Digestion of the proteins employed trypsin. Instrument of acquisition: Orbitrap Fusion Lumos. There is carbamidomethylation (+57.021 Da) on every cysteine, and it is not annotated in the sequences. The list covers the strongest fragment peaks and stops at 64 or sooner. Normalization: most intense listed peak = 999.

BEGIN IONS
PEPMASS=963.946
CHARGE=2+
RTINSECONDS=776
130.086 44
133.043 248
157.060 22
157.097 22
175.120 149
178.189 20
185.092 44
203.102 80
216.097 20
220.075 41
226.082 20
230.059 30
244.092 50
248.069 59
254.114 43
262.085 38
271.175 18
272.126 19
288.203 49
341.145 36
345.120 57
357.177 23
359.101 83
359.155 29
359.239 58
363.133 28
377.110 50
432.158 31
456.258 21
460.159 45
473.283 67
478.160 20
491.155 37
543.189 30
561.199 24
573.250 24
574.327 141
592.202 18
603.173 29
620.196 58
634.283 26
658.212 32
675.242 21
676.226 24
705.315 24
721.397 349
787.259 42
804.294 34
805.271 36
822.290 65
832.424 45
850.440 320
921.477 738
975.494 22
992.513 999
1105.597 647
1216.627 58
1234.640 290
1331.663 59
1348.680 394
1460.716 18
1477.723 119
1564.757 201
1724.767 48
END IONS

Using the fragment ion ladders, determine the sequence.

The neutral mass is 1925.877 Da for the 2+ precursor at m/z 963.946.

The y-ion series, read from the C-terminus, with a start of 19.018 (water plus a proton):
y1 175.120: +156.102 = R
y2 288.203: +113.083 = L/I
y3 359.239: +71.036 = A
y4 473.283: +114.044 = N
y5 574.327: +101.044 = T
y6 721.397: +147.070 = F
y7 850.440: +129.043 = E
y8 921.477: +71.037 = A
y9 992.513: +71.036 = A
y10 1105.597: +113.084 = L/I
y11 1234.640: +129.043 = E
y12 1348.680: +114.040 = N
y13 1477.723: +129.043 = E
y14 1564.757: +87.034 = S
Taking the last y ion from MH+ leaves 362.13 = an unresolved gap

b series, read from the N-terminus, starting from a proton (1.007):
b2 203.102: +202.095 = tentatively A + M, or T + T, order unknown
b3 363.133: +160.031 = C(+57.02)
b? 822.290: +459.157 = an unresolved gap

Sequence with mass gaps: <gap 202.095>CSENELAAEFTNALR. Each L may be isoleucine.

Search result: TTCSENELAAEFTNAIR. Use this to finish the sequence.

TT accounts for the 202.095 gap (calc. 202.095).
Peptide mass: 1925.879 Da (calculated).

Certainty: firm, 99%
Fragment ions:
- 133.043: C(cam) immonium
- 175.120: y1
- 185.092: b2-H2O
- 203.102: b2
- 216.097: internal TN
- 220.075: internal CS-CO
- 226.082: internal EN-H2O
- 230.059: internal CS-H2O
- 244.092: internal EN
- 248.069: internal CS
- 254.114: internal AAE-H2O
- 262.085: internal TC
- 271.175: y2-NH3
- 272.126: internal AAE
- 288.203: y2
- 345.120: b3-H2O
- 357.177: internal NEL
- 359.101: internal CSE-H2O
- 359.239: y3
- 363.133: b3
- 377.110: internal CSE
- 432.158: b4-H2O
- 456.258: y4-NH3
- 473.283: y4
- 478.160: internal TCSE
- 491.155: internal CSEN
- 561.199: b5-H2O
- 574.327: y5
- 675.242: b6-H2O
- 676.226: b6-NH3
- 721.397: y6
- 805.271: b7-NH3
- 822.290: b7
- 832.424: y7-H2O
- 850.440: y7
- 921.477: y8
- 975.494: y9-NH3
- 992.513: y9
- 1105.597: y10
- 1216.627: y11-H2O
- 1234.640: y11
- 1331.663: y12-NH3
- 1348.680: y12
- 1477.723: y13
- 1564.757: y14